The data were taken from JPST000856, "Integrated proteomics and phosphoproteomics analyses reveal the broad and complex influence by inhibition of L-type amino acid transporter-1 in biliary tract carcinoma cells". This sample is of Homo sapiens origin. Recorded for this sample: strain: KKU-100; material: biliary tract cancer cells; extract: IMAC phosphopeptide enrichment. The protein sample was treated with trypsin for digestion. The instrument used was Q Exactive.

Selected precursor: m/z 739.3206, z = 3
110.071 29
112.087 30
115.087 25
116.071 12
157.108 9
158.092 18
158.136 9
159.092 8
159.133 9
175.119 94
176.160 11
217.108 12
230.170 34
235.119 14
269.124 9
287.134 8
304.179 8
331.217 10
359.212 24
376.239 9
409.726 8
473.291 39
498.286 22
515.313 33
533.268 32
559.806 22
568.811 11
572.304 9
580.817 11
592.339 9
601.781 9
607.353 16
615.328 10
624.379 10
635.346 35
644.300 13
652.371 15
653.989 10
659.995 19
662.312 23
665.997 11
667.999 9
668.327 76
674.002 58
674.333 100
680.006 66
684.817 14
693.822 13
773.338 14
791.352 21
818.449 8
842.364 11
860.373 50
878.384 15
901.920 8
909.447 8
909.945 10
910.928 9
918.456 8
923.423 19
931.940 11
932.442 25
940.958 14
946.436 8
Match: [TMT6plex]-ERHPS[Phospho]WRS[Phospho]EETQER
Chance of being right: 99%
PTMs: a TMT 6/10/11-plex tag on the N-terminus, phosphorylation on S5 and phosphorylation on S8
Error: -0.5 ppm
Share of listed intensity explained: 43%
Bonds covered: 7 of 13
Protein match: Eukaryotic translation initiation factor 4B (EIF4B, P23588)
Position in protein: 402-415
Observed mass: 2214.940 Da
Explained peaks: 110.071: imm. H, 112.087: imm. R-NH3, 157.108: y1-H2O, 158.092: y1-NH3, 159.092: imm. W, 175.119: y1, 230.170: cleaved tag, 287.134: y2-NH3, 331.217: a1, 359.212: b1, 409.726: b5-H3PO4^2, 498.286: b2-NH3, 515.313: b2, 533.268: y4, 580.817: b7-H3PO4^2, 601.781: y9-H3PO4^2, 624.379: a3, 635.346: b3-NH3, 644.300: y5-H2O, 652.371: b3, 662.312: y5, 773.338: y6-H2O, 791.352: y6, 818.449: b5-H3PO4, 860.373: y7-H3PO4